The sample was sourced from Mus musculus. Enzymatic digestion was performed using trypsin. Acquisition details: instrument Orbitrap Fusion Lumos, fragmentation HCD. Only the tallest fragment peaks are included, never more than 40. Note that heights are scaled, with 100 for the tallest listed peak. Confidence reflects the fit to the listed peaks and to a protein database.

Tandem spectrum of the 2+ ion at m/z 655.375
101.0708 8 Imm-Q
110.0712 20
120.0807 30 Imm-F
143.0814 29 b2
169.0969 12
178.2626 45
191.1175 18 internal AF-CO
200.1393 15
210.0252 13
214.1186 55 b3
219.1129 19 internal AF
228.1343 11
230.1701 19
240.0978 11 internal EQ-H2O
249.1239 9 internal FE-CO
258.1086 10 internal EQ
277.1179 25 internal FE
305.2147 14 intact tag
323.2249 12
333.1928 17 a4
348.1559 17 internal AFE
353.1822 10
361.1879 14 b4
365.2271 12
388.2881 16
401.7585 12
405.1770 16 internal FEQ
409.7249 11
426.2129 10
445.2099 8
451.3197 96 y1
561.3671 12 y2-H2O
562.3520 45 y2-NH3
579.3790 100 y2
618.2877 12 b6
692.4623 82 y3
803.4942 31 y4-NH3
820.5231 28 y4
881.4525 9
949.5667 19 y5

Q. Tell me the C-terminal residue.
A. Residue: lysine (K).

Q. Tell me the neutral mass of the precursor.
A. Result 1308.735 Da; calc: (m/z − 1.00728) × 2.

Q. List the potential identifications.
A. AAAFEQLQK[TMTpro] [99%]

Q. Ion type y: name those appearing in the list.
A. y1, y2, y3, y4 and y5.

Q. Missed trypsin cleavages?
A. None present.

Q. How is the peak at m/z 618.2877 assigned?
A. Peak m/z 618.2877 -> b6: the first 6 residues (AAAFEQ), charge 1+.